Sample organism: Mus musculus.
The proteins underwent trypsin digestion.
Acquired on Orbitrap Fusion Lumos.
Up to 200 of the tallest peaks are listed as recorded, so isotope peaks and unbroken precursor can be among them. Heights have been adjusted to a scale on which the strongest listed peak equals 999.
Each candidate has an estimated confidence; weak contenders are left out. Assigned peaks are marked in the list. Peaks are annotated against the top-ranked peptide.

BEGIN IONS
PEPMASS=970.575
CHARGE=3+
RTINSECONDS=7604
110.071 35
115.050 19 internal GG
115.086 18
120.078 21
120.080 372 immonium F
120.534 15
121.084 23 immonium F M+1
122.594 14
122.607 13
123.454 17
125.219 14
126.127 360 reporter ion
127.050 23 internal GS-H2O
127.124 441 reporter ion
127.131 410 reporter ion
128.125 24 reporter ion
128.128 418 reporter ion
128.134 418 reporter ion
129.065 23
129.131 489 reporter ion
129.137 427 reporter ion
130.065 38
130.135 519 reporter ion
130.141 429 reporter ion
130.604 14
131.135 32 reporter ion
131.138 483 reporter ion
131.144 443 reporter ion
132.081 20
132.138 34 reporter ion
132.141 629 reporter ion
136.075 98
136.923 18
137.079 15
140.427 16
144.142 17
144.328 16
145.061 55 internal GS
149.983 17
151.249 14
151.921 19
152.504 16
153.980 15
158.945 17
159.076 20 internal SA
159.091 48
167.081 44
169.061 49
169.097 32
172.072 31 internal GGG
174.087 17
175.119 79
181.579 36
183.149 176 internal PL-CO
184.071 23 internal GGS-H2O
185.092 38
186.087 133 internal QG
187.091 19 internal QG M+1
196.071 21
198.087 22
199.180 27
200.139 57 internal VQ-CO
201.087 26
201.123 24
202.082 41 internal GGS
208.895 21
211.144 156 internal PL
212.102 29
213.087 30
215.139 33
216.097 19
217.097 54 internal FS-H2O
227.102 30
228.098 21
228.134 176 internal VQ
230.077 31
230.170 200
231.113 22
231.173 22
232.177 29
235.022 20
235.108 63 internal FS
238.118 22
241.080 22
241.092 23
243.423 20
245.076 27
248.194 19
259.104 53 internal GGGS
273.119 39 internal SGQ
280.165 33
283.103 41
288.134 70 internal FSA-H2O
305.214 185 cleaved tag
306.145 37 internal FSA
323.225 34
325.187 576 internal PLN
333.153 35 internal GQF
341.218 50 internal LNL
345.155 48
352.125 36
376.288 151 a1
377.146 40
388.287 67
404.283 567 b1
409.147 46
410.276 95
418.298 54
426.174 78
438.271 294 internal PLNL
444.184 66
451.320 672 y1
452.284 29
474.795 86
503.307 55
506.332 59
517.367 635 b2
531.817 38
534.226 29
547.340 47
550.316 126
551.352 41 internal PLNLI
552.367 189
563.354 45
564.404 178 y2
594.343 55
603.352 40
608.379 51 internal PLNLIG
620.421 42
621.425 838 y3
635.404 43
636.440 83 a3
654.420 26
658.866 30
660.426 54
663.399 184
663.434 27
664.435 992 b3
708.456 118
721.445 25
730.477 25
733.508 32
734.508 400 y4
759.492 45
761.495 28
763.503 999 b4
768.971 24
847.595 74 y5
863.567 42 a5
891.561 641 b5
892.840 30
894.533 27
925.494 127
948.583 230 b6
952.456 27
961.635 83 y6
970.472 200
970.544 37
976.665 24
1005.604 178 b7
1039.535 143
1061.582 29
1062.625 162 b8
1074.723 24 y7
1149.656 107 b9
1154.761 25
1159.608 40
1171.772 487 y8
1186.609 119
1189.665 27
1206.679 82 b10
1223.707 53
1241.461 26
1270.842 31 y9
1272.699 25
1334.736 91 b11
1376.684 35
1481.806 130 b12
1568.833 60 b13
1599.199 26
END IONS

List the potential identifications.
1. (+304.21)-VIFVQGGGSGQFSAVPLNLIGLK(+304.21) - firm, 99%

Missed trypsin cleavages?
Missed sites: 0.

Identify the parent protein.
Phosphoserine aminotransferase (Psat1, Q99K85), residues 72 to 94.

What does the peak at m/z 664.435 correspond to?
That peak, m/z 664.435, is b3: the first 3 residues (VIF), charge 1+.

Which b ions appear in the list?
b1, b2, b3, b4, b5, b6, b7, b8, b9, b10, b11, b12 and b13.